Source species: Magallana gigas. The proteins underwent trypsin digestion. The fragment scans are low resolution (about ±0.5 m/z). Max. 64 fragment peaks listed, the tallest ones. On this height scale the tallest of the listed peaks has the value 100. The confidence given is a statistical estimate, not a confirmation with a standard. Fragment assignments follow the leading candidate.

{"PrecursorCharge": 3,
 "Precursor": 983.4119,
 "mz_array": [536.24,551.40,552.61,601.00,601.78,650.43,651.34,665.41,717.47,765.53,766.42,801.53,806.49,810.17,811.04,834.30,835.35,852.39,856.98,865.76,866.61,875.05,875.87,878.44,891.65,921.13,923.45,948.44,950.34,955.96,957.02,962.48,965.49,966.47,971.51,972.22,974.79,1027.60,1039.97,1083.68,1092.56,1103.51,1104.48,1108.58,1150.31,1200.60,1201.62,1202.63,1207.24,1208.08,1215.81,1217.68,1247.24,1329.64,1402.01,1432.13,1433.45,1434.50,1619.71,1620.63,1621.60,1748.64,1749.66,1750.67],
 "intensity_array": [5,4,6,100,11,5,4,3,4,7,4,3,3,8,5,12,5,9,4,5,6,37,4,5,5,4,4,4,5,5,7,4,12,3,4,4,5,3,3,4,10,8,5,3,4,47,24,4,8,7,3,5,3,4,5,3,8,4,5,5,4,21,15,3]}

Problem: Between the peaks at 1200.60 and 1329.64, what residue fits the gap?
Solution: Difference 129.04, in line with glutamate (E) (residue mass 129.04).

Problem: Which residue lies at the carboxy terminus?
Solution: Lysine [K].

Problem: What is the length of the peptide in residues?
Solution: It has 24 residues.

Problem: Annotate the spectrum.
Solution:
y4+	536.24
y5+ +N	650.43
y7+ +ID	878.44
y9+ +PQ	1103.51
y10+ +P	1200.60
y10++	601.00
y11+ +E	1329.64
y11++	665.41
b12+	1433.45
b12++	717.47
b13+ +W	1619.71
b14+ +E	1748.64
b14++	875.05
b15++ +P	923.45
b18++ +PQI	1092.56
b20++ +DN	1207.24
y16-H2O++	965.49
y9+ isotope	1104.48
y10+ isotope	1201.62
b12+ isotope	1434.50
b13+ isotope	1620.63
b14+ isotope	1749.66

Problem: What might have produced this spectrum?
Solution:
- KPDDWDDEMDGEWEPPQIDNPEYK | 99%

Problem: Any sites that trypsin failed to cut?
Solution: Missed sites: 0.